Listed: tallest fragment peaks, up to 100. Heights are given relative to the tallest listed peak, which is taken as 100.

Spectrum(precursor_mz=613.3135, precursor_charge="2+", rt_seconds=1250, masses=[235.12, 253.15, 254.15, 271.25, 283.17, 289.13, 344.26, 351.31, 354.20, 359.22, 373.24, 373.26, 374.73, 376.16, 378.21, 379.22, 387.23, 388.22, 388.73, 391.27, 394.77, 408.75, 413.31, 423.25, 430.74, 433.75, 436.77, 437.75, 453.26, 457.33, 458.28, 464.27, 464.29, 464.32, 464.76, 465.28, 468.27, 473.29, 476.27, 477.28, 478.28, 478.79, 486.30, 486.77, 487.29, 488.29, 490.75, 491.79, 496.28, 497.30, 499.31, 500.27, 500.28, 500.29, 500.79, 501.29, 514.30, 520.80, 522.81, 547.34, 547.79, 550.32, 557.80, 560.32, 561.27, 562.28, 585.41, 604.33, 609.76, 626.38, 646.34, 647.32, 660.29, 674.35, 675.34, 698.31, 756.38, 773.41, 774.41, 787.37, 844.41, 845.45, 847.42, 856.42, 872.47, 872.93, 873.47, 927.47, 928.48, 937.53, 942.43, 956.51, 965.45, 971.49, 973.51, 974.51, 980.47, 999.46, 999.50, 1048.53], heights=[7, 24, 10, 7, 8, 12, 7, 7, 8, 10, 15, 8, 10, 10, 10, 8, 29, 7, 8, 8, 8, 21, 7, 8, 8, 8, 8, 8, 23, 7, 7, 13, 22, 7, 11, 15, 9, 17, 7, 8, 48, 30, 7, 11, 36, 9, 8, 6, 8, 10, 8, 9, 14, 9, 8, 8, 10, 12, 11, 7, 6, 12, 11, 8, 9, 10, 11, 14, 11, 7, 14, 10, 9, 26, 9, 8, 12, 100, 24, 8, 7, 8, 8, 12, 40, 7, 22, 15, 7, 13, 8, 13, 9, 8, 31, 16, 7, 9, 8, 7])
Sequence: C(+57.02)QSKGIVVTAY
Match confidence: 99%
Modifications: carbamidomethylation on C1
Calculated monoisotopic mass: 1224.6173 Da
From protein: Aldo-keto reductase family 1 member B1 (AKR1B1, P15121)
Location: 200-210
Organism: Homo sapiens
Observed mass: 1224.612 Da
Peak assignments:
- 253.15: y2
- 354.20: y3
- 453.26: y4
- 937.53: y9
- 289.13: b2
- 376.16: b3
- 561.27: b5
- 674.35: b6
- 773.41: b7
- 872.47: b8
- 973.51: b9
- 235.12: y2-H2O
- 1048.53: y10-NH3
- 486.30: b4-H2O
- 756.38: b7-NH3
- 956.51: b9-NH3
- 478.28: b9-H2O++
- 476.27: a4
- 487.29: b9++ or b4-NH3
- 604.33: parent-H2O++
- 675.34: b6 isotope
- 774.41: b7 isotope
- 974.51: b9 isotope

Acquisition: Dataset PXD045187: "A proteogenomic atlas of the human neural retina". The origin of the sample is Homo sapiens. Sample conditions: material: neural retina; clinical group: healthy (no visual impairment). The proteins underwent chymotrypsin digestion. Note that the instrument was timsTOF Pro 2. Fragment m/z values are accurate only to about 0.5.